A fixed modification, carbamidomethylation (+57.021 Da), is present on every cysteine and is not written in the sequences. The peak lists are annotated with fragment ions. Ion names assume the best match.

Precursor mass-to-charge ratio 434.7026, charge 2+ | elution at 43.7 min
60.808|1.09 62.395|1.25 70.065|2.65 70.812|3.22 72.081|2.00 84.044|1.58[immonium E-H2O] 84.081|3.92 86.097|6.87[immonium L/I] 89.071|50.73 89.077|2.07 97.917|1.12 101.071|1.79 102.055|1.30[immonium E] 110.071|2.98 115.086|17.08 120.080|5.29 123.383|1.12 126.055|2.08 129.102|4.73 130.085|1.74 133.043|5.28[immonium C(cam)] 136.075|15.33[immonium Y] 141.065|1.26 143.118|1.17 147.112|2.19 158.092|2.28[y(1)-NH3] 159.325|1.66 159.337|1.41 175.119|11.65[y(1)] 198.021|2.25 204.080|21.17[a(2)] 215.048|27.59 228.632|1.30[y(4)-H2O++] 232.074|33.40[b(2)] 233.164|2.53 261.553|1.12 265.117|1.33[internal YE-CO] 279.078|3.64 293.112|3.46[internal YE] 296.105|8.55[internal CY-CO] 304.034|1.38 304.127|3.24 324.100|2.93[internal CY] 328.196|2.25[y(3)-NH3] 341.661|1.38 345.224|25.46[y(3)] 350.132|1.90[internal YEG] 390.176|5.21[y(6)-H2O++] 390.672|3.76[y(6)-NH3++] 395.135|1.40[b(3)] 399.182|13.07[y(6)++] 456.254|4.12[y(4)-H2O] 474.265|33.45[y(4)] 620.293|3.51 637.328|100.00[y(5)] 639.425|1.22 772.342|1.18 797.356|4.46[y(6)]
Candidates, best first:
1. ACYEGLR	probable
Formula: C36H57N11O12S; Matched intensity: 66%; Bond coverage: 5 of 6; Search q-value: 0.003; Measured neutral mass: 867.391 Da; Residues whose order the peaks leave open: G5-L6

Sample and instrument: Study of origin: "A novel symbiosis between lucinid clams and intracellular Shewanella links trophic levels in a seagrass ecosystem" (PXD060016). Sample details: organism: Loripes orbiculatus with symbionts (Candidatus Thiodiazotropha taylori, Shewanella sp.); material: gill tissue; setting: intertidal seagrass sediment. Digestion: trypsin. Fragmentation: HCD; instrument: Q Exactive HF.